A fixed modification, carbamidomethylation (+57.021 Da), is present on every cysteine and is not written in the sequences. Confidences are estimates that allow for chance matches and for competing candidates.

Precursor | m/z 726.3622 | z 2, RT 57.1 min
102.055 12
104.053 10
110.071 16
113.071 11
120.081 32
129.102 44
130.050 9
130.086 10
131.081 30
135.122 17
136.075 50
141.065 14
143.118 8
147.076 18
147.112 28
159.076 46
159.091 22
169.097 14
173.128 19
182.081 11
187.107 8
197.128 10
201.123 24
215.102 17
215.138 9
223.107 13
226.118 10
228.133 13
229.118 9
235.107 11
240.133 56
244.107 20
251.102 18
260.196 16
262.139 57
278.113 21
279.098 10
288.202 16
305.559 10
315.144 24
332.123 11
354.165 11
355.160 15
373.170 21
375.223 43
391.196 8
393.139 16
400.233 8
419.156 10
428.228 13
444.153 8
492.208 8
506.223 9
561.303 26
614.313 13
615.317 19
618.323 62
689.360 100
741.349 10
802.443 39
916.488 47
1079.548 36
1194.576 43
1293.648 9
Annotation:
m/z 689.360: y(6)
m/z 618.323: y(5)
m/z 262.139: y(2)
m/z 240.133: b(3)-H2O
m/z 136.075: Imm-Y
m/z 916.488: y(8)
m/z 159.076: b(2)
m/z 129.102: y(1)-H2O
m/z 1194.576: y(10)
m/z 375.223: y(3)
m/z 802.443: y(7)
m/z 1079.548: y(9)
m/z 131.081: a(2)
m/z 147.112: y(1)
m/z 561.303: y(4)
m/z 315.144: internal AGW
m/z 201.123: internal TV
m/z 159.091: Imm-W
m/z 373.170: b(4)
m/z 278.113: internal YN
m/z 244.107: internal GW
m/z 173.128: internal TV-CO
m/z 251.102: internal DY-CO
m/z 215.102: internal VD
m/z 393.139: internal DYN
m/z 355.160: b(4)-H2O
m/z 141.065: b(2)-H2O
m/z 428.228: internal IAGW
m/z 228.133: internal NI
m/z 130.086: y(1)-NH3
m/z 279.098: internal DY
m/z 1293.648: y(11)
m/z 229.118: internal LD
m/z 506.223: internal DYNI
m/z 492.208: internal VDYN
m/z 187.107: internal VD-CO
m/z 391.196: internal YNI
Ranked matches:
  GTVDYNIAGWLDK - 99%
Modified residues: none
Calculated mass: 1450.7092 Da
Cleavages seen: 11 of 12
Precursor neutral mass: 1450.710 Da
Order taken from the database: G1-T2

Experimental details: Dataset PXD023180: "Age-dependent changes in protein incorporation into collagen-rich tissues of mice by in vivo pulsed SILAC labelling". Biological source: Mus musculus. Experimental condition: treatment: pulsed SILAC heavy lysine diet. Proteins were subjected to digestion with trypsin. Fragmentation by HCD.